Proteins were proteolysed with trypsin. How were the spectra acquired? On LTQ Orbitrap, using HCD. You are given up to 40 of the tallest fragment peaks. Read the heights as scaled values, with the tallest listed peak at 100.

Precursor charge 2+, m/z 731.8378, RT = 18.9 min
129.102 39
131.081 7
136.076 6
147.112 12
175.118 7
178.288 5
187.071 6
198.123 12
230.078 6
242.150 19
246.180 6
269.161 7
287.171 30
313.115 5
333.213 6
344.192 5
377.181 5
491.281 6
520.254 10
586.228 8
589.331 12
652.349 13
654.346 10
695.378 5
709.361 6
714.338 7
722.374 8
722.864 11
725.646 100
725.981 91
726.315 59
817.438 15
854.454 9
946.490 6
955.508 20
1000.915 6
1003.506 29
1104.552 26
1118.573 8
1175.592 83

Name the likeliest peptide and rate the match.
GDGETGEDITQNVK 99%

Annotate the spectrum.
- 147.112: y1
- 246.180: y2
- 589.331: y5
- 817.438: y7
- 946.490: y8
- 1003.506: y9
- 1104.552: y10
- 230.078: b3
- 129.102: y1-18

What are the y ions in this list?
y1, y2, y5, y7, y8, y9 and y10.

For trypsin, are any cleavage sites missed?
Zero.

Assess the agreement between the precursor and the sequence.
Calculated m/z: 731.8364; error: +1.9 ppm.

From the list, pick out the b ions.
b3.